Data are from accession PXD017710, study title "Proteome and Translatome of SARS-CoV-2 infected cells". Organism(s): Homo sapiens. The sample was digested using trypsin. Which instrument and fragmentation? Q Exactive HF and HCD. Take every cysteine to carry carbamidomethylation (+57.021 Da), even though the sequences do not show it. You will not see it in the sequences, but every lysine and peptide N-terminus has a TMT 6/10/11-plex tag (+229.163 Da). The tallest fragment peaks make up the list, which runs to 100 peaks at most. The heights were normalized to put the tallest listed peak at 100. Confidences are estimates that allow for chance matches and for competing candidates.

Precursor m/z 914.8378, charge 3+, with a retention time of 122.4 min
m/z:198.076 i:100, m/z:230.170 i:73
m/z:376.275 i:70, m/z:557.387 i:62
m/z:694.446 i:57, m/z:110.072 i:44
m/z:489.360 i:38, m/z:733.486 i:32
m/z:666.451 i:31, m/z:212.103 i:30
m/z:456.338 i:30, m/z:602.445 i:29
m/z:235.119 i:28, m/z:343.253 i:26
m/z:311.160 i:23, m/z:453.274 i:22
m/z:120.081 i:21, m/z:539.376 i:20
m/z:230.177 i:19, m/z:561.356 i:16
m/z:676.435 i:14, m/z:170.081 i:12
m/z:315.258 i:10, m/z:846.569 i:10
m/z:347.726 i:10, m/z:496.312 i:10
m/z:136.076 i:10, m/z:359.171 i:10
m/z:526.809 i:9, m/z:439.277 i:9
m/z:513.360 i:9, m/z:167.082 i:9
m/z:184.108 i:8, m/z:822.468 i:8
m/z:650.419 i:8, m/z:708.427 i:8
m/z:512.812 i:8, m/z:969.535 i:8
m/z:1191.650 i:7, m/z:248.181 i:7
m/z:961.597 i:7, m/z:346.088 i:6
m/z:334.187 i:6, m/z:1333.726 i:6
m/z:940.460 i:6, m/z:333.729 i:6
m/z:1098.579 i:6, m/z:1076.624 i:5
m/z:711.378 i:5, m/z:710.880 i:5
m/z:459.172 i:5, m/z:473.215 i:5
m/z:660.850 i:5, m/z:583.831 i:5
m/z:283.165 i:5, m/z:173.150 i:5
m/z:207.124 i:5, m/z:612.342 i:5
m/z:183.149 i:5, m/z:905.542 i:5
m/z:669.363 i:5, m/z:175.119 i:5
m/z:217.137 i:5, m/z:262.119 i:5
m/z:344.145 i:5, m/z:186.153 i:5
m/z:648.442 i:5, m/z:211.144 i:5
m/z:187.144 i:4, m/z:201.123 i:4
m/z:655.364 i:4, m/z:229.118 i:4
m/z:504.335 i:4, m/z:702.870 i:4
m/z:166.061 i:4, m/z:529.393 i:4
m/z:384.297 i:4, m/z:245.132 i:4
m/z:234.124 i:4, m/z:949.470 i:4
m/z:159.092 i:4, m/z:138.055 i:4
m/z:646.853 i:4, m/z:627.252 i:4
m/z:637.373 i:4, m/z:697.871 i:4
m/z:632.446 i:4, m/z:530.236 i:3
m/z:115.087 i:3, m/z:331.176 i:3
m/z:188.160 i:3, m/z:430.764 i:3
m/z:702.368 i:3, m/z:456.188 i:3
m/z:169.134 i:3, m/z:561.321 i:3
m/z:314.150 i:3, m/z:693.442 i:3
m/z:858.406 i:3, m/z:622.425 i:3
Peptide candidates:
#1 IITHPNFNGNTLDN[Deamidated]DIMLIK (very high)
From protein: Trypsin (P00761); Neutral mass: 2741.492 Da
Fragment ions:
whole tag: 230.170
y1: 376.275
b3: 557.387
b4: 694.446
Imm-H: 110.072
y2: 489.360
y4: 733.486
a4: 666.451
int. PN: 212.103
b2: 456.338
y3: 602.445
int. HP: 235.119
b1: 343.253
b6²⁺: 453.274
Imm-F: 120.081
b3-H2O: 539.376
b4-H2O: 676.435
a1: 315.258
y5: 846.569
b4²⁺: 347.726
int. PNF: 359.171
b7²⁺: 526.809
int. PN-CO: 184.108
y8: 1191.650
y6: 961.597
int. DN[Deamidated]D: 346.088
b15-NH3²⁺: 940.460
y7: 1076.624
b11-NH3²⁺: 711.378
b11-H2O²⁺: 710.880
int. LDN[Deamidated]D: 459.172
int. PNFN: 473.215
b10-NH3²⁺: 660.850
b8²⁺: 583.831
int. HP-CO: 207.124
b9²⁺: 612.342
b6: 905.542
b10²⁺: 669.363
int. IM-CO: 217.137
int. NF: 262.119
int. LDN[Deamidated]: 344.145
int. LD-CO: 201.123
int. LD: 229.118
a3: 529.393
int. IM: 245.132
int. NF-CO: 234.124
int. PNFNG: 530.236